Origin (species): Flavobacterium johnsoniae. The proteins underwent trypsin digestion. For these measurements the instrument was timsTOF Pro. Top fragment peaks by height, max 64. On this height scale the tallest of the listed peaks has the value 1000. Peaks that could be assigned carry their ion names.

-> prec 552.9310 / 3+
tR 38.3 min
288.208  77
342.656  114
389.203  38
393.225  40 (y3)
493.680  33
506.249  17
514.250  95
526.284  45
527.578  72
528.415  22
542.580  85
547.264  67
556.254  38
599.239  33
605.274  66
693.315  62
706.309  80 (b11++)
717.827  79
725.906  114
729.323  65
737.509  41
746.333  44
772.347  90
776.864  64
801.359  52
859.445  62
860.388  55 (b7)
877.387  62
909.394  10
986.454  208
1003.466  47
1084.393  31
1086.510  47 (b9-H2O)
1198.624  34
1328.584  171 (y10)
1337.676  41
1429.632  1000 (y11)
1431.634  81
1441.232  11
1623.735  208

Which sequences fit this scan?
NLTMREDLMC[+57.0215]FAR, 90%

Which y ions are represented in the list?
y3, y10 and y11.